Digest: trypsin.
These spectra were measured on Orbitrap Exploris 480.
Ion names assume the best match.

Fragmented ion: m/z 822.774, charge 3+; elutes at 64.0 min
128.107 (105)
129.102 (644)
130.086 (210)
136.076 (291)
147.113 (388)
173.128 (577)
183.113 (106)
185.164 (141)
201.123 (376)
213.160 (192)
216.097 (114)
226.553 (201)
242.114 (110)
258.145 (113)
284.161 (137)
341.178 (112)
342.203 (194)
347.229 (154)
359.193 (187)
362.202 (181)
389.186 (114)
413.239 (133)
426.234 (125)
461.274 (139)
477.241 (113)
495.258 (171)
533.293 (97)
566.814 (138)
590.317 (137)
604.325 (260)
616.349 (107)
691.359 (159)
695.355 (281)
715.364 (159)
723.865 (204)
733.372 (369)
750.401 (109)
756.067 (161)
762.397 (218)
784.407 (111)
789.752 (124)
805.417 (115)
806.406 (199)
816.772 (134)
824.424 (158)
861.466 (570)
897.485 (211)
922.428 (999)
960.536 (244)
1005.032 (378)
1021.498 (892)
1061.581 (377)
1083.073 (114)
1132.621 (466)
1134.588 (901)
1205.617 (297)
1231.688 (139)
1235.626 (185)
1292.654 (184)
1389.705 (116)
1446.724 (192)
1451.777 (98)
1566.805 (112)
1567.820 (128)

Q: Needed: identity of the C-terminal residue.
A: The residue is lysine (K).

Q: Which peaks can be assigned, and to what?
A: 147.113 y1 +K, 347.229 y3 +SL, 533.293 y5 +GE, 604.325 y6 +A, 733.372 y7 +E, 861.466 y8 +K, 960.536 y9 +V, 1061.581 y10 +T, 1132.621 y11 +A, 566.814 y11^2, 1231.688 y12 +V, 616.349 y12^2, 1451.777 y14 +GY, 1566.805 y15 +D, 897.485 y17^2 +KV, 1005.032 y19^2 +SQ, 1083.073 y21^2 +GV, 756.067 y22^3 +T, 789.752 y23^3 +T, 201.123 b2 +VT, 359.193 b4 +TG, 1235.626 b12, 129.102 y1-H2O, 130.086 y1-NH3, 258.145 y5-H2O^2, 715.364 y7-H2O, 183.113 b2-H2O, 284.161 b3-H2O, 341.178 b4-H2O, 173.128 a2, 816.772 precursor-H2O^3, 216.097 internal SQ, 136.076 immonium Y, 1567.820 y15+i

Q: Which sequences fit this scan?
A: {"VTTGVSQKVDGYVATVKEAGESLK": "99%"}